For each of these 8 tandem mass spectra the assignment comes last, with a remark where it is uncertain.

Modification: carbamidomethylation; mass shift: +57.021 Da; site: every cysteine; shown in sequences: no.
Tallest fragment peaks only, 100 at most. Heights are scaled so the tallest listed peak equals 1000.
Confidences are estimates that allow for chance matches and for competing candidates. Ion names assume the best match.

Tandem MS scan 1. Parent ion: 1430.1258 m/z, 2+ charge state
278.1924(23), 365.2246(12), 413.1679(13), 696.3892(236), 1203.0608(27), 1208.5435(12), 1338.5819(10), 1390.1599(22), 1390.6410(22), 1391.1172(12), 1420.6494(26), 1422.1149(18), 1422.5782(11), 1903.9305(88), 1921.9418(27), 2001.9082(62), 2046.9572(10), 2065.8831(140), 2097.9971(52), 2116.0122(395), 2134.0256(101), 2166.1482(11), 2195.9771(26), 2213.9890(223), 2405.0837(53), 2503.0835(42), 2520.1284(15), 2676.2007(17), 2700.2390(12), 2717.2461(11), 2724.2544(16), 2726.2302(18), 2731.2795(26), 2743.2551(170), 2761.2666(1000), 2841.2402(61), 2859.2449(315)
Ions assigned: y2 +PR[Label:13C(6)] = 278.1924; y3 +S = 365.2246; y6 +PPH = 696.3892; y18 = 2001.9082; y20 +PD = 2213.9890; y23 +SSD = 2503.0835; y18-98 = 1903.9305; y20-98 = 2116.0122; y20-18 = 2195.9771; y23-98^2+ = 1203.0608; y24-98 = 2520.1284; b20-98 = 2065.8831; precursor = 2859.2449
Putative peptide: LQDSSDPDTGSEEEGSSR[Label:13C(6)]LS[Phospho]PPHSPR[Label:13C(6)]
Certainty: favoured
Next best: LQDSSDPDTGSEEEGSS[Phospho]R[Label:13C(6)]LSPPHSPR[Label:13C(6)] (outside chance); LQDSSDPDTGSEEEGS[Phospho]SR[Label:13C(6)]LSPPHSPR[Label:13C(6)] (outside chance)
Observed mass: 2858.237 Da

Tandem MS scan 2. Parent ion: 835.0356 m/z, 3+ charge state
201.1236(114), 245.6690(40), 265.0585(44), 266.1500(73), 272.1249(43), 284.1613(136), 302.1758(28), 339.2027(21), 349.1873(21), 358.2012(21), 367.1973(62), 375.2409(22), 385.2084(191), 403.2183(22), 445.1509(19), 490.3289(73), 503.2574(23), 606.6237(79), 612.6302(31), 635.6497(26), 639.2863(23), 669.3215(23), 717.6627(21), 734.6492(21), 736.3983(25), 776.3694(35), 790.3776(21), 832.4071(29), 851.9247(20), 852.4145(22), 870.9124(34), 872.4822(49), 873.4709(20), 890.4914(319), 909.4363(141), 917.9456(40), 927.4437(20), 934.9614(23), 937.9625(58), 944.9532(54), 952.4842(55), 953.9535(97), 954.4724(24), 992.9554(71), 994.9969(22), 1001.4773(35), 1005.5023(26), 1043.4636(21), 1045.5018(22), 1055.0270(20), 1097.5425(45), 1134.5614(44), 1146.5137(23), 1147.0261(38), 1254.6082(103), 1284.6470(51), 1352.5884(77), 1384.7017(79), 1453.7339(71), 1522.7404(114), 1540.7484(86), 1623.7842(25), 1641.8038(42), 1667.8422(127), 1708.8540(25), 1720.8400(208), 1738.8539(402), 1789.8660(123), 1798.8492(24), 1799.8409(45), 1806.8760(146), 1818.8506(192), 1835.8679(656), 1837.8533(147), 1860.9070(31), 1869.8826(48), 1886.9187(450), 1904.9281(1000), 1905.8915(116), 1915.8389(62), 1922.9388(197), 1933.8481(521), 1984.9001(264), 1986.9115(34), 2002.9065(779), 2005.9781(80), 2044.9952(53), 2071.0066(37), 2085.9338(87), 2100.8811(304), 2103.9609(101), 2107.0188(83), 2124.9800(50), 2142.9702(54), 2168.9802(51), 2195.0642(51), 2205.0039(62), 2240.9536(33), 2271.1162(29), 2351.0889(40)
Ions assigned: y3 +FR[Label:13C(6)]R[Label:13C(6)] = 490.3289; y3^2+ = 245.6690; y7 = 890.4914; y8 +D = 1005.5023; y8^2+ = 503.2574; y9 +E = 1134.5614; y11 +LH = 1384.7017; y17 = 2100.8811; y18^3+ +T = 734.6492; b2 +LS = 201.1236; b3 +T = 302.1758; b4 +T = 403.2183; y7-18 = 872.4822; y7-17 = 873.4709; y10-17 = 1254.6082; y12-98 = 1453.7339; y13-98 = 1540.7484; y14-98 = 1641.8038; y15-98 = 1738.8539; y15-18 = 1818.8506; y17-98 = 2002.9065; y18-98 = 2103.9609; y19-98 = 2205.0039; y20-98^2+ = 1146.5137; b3-18 = 284.1613; b4-18 = 385.2084; DGV internal = 272.1249
Putative peptide: LSTTPS[Phospho]PTSS[Phospho]LHEDGVEDFR[Label:13C(6)]R[Label:13C(6)]
Certainty: uncertain
Next best: LSTTPS[Phospho]PTS[Phospho]SLHEDGVEDFR[Label:13C(6)]R[Label:13C(6)] (outside chance); LSTTPS[Phospho]PT[Phospho]SSLHEDGVEDFR[Label:13C(6)]R[Label:13C(6)] (outside chance)
Observed mass: 2502.085 Da

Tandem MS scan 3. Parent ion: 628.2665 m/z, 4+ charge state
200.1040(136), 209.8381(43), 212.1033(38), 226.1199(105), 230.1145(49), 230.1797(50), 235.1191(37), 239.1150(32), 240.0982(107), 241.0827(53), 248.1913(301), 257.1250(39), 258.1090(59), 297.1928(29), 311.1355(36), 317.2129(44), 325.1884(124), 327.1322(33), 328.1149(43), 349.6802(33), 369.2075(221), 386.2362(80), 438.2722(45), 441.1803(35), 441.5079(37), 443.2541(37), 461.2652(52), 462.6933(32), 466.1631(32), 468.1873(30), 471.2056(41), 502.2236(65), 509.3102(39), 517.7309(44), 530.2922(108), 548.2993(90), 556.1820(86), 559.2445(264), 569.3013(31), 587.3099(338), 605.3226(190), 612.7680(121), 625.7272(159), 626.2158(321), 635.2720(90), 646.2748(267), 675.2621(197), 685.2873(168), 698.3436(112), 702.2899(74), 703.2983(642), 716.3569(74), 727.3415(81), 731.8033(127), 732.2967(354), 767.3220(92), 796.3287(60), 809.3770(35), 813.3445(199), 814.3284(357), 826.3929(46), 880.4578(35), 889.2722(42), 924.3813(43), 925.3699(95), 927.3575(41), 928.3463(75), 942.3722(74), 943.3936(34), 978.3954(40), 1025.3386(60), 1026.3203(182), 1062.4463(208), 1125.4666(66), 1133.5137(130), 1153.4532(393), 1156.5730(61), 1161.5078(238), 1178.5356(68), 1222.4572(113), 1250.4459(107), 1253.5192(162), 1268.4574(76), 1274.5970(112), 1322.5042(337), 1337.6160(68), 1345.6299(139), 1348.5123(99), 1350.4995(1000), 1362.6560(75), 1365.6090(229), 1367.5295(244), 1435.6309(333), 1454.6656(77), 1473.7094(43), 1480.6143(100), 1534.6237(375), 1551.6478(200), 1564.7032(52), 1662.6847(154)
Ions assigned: y2 +PK[Label:2H(4)] = 248.1913; y4 +SS[Phospho] = 502.2236; y5 +G = 559.2445; y6 +S = 646.2748; y7 +G = 703.2983; b2 +QE = 258.1090; b10 = 1268.4574; b11 +V = 1367.5295; b12 +L = 1480.6143; b13 +A = 1551.6478; y2-18 = 230.1797; y3-98 = 317.2129; y5-98 = 461.2652; y6-98 = 548.2993; y7-98 = 605.3226; y7-18 = 685.2873; y8-18 = 813.3445; y8-17 = 814.3284; y9-18^2+ = 471.2056; b2-18 = 240.0982; b2-17 = 241.0827; b3-18 = 327.1322; b3-17 = 328.1149; b8-18 = 1025.3386; b8-17 = 1026.3203; b10-18 = 1250.4459; b10-18^2+ = 625.7272; b10-17^2+ = 626.2158; b11-17 = 1350.4995; b11-98^2+ = 635.2720; b11-18^2+ = 675.2621; b12-18^2+ = 731.8033; b12-17^2+ = 732.2967; b13-17 = 1534.6237; b13-98^2+ = 727.3415; b13-18^2+ = 767.3220; b14-17 = 1662.6847; b16-17^2+ = 924.3813; a2 = 230.1145; AQ internal = 200.1040; PQ internal = 226.1199; PH internal = 235.1191; QQ internal = 257.1250; PQV internal = 325.1884; PQVL internal = 438.2722; PQVLA internal = 509.3102
Putative peptide: QESCS[Phospho]PHHPQVLAQQGSGSS[Phospho]PK[Label:2H(4)]
Certainty: probable
Next best: QESCS[Phospho]PHHPQVLAQQGSGS[Phospho]SPK[Label:2H(4)] (outside chance)
Error: -1.1 ppm
Matched intensity: 59%
Bonds covered: 10 of 21
Observed mass: 2509.037 Da
Order not shown by the fragments: Q1-E2, S3-Q10, S19-S20, P21-K22

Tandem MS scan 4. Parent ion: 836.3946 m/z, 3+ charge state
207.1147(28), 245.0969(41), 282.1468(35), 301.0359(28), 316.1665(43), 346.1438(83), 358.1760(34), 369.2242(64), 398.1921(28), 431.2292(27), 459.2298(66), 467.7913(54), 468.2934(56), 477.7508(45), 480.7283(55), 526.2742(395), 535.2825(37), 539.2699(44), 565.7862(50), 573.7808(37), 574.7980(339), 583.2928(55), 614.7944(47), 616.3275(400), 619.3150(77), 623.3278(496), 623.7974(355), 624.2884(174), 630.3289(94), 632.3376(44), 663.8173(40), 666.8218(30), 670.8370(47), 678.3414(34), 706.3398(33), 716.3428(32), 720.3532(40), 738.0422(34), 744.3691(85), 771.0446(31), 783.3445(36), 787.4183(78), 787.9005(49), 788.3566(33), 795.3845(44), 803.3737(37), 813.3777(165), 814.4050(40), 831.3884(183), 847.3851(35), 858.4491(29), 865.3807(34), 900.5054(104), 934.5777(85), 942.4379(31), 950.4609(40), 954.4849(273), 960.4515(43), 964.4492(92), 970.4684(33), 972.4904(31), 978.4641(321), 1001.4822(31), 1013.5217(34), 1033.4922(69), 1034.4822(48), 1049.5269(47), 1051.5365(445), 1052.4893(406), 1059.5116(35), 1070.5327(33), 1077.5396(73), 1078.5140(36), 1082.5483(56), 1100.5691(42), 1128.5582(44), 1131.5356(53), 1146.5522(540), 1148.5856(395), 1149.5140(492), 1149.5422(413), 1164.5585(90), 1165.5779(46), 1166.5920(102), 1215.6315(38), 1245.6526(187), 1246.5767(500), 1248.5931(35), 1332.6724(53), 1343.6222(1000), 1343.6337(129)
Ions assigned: y5 = 616.3275; y10 = 1149.5140; y11 +P = 1246.5767; y11^2+ = 623.7974; y12 +P = 1343.6222; b3 +IPM[Oxidation] = 358.1760; b4 +T = 459.2298; b7 +PTS = 744.3691; b8 +S = 831.3884; b9 +F = 978.4641; b10 +V = 1077.5396; b11 +S = 1164.5585; y9-98 = 954.4849; y9-98^2+ = 477.7508; y10-98 = 1051.5365; y10-98^2+ = 526.2742; y11-98 = 1148.5856; y11-98^2+ = 574.7980; y12-98 = 1245.6526; y12-98^2+ = 623.3278; y13-98 = 1332.6724; b8-18 = 813.3777; b9-18 = 960.4515; b10-18 = 1059.5116; b11-64 = 1100.5691; b11-18 = 1146.5522; PM[Oxidation] internal = 245.0969; SPP internal = 282.1468; PM[Oxidation]T internal = 346.1438; FVSP internal = 431.2292; PTSSFV internal = 619.3150
Putative peptide: IPM[Oxidation]TPTSSFVSPPPPTAS[Phospho]PHSNR[Label:13C(6)]
Certainty: favoured
Next best: IPM[Oxidation]TPTSSFVSPPPPT[Phospho]ASPHSNR[Label:13C(6)] (outside chance)
Observed mass: 2506.162 Da

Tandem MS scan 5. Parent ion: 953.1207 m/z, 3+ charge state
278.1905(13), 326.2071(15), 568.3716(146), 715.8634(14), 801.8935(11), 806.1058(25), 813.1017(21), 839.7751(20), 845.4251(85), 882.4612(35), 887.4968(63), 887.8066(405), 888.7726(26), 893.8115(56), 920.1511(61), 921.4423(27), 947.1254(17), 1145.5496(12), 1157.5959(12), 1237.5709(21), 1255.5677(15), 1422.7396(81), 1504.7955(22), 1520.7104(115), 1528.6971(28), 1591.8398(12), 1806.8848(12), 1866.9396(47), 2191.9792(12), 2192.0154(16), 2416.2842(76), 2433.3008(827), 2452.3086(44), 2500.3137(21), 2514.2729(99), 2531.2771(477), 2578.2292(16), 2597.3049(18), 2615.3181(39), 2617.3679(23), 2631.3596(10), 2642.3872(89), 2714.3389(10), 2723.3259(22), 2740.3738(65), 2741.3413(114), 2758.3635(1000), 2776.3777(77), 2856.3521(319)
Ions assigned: y4 = 568.3716; y13^2+ = 801.8935; y14^2+ +S = 845.4251; b12 = 1255.5677; y5-98^2+ = 326.2071; y13-98 = 1504.7955; y14-98 = 1591.8398; y22-18 = 2514.2729; y23-98 = 2615.3181; b12-98 = 1157.5959; b12-18 = 1237.5709; b21-98 = 2192.0154; precursor-18^3+ = 947.1254
Putative peptide: SGT[Phospho]PPR[Label:13C(6)]QGSITSPQANEQSVT[Phospho]PQR[Label:13C(6)]R[Label:13C(6)]
Certainty: outside chance
Next best: S[Phospho]GTPPR[Label:13C(6)]QGSITSPQANEQSVT[Phospho]PQR[Label:13C(6)]R[Label:13C(6)] (outside chance); SGTPPR[Label:13C(6)]QGS[Phospho]ITSPQANEQSVT[Phospho]PQR[Label:13C(6)]R[Label:13C(6)] (outside chance)
Observed mass: 2856.340 Da

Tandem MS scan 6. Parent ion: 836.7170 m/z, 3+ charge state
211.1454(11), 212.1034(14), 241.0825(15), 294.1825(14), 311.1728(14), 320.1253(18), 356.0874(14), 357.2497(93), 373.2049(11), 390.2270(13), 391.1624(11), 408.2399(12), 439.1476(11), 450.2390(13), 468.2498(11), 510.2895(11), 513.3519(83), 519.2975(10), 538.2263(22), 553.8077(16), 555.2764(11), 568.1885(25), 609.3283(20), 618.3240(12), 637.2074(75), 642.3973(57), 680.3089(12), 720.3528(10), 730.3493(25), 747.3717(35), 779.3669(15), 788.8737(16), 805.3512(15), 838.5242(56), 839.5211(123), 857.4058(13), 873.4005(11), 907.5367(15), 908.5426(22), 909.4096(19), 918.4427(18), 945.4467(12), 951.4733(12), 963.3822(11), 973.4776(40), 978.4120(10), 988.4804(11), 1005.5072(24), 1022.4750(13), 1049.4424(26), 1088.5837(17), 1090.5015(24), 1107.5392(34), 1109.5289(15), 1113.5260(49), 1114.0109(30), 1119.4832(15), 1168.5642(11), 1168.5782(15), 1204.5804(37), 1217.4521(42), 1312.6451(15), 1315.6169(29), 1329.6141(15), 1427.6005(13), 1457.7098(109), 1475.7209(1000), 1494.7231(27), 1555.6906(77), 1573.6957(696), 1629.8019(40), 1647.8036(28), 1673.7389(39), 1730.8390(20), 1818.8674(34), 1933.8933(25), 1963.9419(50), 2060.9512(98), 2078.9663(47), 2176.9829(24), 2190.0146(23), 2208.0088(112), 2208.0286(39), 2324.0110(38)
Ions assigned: y15^2+ = 873.4005; y17 +ST = 1933.8933; y21 = 2324.0110; b21 = 2176.9829; y4-98 = 408.2399; y12-98 = 1312.6451; y15-98 = 1647.8036; y17-98^2+ = 918.4427; y19-98 = 1963.9419; y19-18^2+ = 1022.4750; y20-98 = 2078.9663; y21-98^2+ = 1113.5260
Putative peptide: AIFDGASTPTHHLSLHSDDSST[Phospho]K[Label:2H(4)]
Certainty: outside chance
Next best: AIFDGASTPTHHLSLHSDDS[Phospho]STK[Label:2H(4)] (outside chance); AIFDGASTPTHHLSLHSDDSS[Phospho]TK[Label:2H(4)] (outside chance); AIFDGASTPTHHLSLHS[Phospho]DDSSTK[Label:2H(4)] (outside chance)
Observed mass: 2507.129 Da

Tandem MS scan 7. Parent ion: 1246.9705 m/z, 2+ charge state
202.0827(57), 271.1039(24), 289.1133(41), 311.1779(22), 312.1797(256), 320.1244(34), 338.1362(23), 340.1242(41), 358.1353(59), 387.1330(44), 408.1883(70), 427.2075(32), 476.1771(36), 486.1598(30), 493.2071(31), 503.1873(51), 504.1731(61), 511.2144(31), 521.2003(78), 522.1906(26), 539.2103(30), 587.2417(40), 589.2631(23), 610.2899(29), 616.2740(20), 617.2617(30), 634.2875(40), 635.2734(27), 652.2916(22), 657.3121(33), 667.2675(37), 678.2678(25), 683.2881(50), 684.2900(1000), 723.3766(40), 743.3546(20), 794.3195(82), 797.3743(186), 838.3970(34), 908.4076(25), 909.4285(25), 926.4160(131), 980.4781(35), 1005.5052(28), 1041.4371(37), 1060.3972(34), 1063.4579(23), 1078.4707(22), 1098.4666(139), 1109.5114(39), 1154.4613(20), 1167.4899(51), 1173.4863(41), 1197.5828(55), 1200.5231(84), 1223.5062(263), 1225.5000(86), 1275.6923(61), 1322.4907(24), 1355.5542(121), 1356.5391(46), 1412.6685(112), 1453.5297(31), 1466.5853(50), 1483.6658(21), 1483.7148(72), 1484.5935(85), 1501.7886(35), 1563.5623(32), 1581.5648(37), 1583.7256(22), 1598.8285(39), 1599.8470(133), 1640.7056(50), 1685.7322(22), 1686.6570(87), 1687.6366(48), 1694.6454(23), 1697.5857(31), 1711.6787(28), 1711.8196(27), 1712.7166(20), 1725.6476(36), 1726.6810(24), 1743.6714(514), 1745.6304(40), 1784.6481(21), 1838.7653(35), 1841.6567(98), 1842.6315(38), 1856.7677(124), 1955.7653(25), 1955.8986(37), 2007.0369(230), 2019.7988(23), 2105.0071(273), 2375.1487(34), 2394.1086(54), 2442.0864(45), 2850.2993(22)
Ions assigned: y2 +MR[Label:13C(6)] = 312.1797; y3 +D = 427.2075; y4 +C = 587.2417; y5 +P = 684.2900; y6 +L = 797.3743; y7 +E = 926.4160; y8 +D = 1041.4371; y9 +G = 1098.4666; y11 +GS[Phospho] = 1322.4907; y12 +M = 1453.5297; y14 +DE = 1697.5857; y15 +S = 1784.6481; y16 +G = 1841.6567; b2 +SN = 202.0827; b3 +S = 289.1133; b5 +SY = 539.2103; b6 +L = 652.2916; y5-17 = 667.2675; y7-18 = 908.4076; y10-98 = 1167.4899; y12-98 = 1355.5542; y13-98 = 1484.5935; y15-98 = 1686.6570; y16-98 = 1743.6714; y17-98 = 1856.7677; y18-98 = 2019.7988; y21-98^2+ = 1154.4613; b3-18 = 271.1039; b4-18 = 358.1353; b5-18 = 521.2003; b5-17 = 522.1906; b6-18 = 634.2875; b6-17 = 635.2734; b17-98 = 1711.6787; a5 = 511.2144; SSY-18 internal = 320.1244; SSY internal = 338.1362
Putative peptide: SNSSYLGSDEMGS[Phospho]GDELPCDMR[Label:13C(6)]
Certainty: secure
Error: -0.4 ppm
Matched intensity: 53%
Bonds covered: 16 of 21
Observed mass: 2491.926 Da
Order not shown by the fragments: S1-N2, S4-Y5, D9-E10, G12-S13, M21-R22

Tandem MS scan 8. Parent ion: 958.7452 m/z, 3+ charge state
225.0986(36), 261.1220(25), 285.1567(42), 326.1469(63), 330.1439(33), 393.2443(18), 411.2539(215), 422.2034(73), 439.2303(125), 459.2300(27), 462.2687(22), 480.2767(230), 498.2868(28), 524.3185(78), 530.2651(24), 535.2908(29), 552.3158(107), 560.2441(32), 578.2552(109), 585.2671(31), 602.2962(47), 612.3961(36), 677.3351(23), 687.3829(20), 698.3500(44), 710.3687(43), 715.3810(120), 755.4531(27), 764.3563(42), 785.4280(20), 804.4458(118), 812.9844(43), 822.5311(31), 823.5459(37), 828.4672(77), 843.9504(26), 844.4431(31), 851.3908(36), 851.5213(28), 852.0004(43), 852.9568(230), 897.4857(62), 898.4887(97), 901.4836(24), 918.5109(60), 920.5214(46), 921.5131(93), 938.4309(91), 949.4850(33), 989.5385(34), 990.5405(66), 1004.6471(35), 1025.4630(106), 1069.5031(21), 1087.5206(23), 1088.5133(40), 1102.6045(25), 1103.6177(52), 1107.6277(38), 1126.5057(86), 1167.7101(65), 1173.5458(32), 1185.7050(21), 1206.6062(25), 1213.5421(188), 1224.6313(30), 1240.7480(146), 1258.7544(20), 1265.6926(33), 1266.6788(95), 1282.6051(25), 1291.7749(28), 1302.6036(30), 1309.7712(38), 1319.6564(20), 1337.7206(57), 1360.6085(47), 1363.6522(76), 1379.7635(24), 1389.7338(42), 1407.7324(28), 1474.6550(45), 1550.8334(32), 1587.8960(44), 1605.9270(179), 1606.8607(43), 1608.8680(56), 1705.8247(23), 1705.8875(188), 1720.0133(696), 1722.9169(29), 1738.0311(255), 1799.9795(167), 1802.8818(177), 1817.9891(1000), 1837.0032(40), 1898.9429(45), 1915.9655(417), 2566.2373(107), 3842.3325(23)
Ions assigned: y3 +YDR[Label:13C(6)] = 459.2300; y4 +A = 530.2651; y5 +F = 677.3351; y7 +SS = 851.3908; y8 +S = 938.4309; y9 +S = 1025.4630; y10 +T = 1126.5057; y11 +S = 1213.5421; y12 +F = 1360.6085; y13 +N = 1474.6550; b2 +SH = 225.0986; b3 +T = 326.1469; b12-98 = 1173.5458; b13-98 = 1302.6036
Putative peptide: SHTVT[Phospho]TTASSFAENFSTSSSSFAYDR[Label:13C(6)]
Certainty: outside chance
Next best: SHTVTTTASS[Phospho]FAENFSTSSSSFAYDR[Label:13C(6)] (outside chance); SHTVTT[Phospho]TASSFAENFSTSSSSFAYDR[Label:13C(6)] (outside chance); SHTVTTT[Phospho]ASSFAENFSTSSSSFAYDR[Label:13C(6)] (outside chance)
Observed mass: 2873.214 Da

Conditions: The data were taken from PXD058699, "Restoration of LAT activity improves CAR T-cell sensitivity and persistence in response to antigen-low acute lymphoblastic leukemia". The sample was prepared from Homo sapiens. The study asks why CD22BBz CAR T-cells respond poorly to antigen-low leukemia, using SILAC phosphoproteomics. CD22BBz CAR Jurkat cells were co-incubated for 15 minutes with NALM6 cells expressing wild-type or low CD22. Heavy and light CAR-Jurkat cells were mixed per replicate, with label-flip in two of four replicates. Enzymatic digestion was performed using trypsin. Which instrument? Q Exactive HF-X. The peak lists were processed by MaxQuant, which moves fragments of known charge to their 1+ m/z.